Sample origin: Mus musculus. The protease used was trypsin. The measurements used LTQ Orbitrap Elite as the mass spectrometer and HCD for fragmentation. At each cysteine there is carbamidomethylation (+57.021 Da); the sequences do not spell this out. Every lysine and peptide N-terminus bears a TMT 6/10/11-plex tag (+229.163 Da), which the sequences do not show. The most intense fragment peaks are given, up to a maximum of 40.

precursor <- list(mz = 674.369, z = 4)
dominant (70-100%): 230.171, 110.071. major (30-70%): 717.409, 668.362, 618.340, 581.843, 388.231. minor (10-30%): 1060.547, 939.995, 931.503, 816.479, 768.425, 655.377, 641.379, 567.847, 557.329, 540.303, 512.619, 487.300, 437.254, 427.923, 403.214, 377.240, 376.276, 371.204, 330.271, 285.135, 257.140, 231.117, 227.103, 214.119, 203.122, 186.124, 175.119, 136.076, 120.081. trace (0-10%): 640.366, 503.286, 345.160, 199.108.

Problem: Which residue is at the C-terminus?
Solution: That is arginine (R).

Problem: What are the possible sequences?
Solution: FYQHKFPEVEDVVMVNVR
Assignment confidence: almost certain

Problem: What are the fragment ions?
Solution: tag ion at 230.17, immonium H at 110.07, y5 at 618.34, b3 at 668.36, y6 at 717.41, y3 at 388.23, b5²⁺ at 581.84, y4 at 487.30, b6²⁺ at 655.38, y1 at 175.12, internal PE at 227.10, b2 at 540.30, y8 at 931.50, immonium F at 120.08, b1 at 377.24, b8³⁺ at 512.62, b11²⁺ at 940.00, internal VM-CO at 203.12, b6³⁺ at 437.25, y7 at 816.48, b4²⁺ at 403.21, internal VN at 214.12, b8²⁺ at 768.43, internal VM at 231.12, y3-NH3 at 371.20, y9 at 1060.55, immonium Y at 136.08, internal VN-CO at 186.12, internal PE-CO at 199.11, internal MVN at 345.16, a3 at 640.37

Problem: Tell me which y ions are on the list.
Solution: y1, y3, y4, y5, y6, y7, y8 and y9.

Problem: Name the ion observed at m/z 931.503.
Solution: The signal at m/z 931.503 corresponds to y8, namely the last 8 residues (DVVMVNVR), charge 1+.

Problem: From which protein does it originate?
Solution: Eukaryotic translation initiation factor 2 subunit 1 (Eif2s1, Q6ZWX6), residues 8 to 25.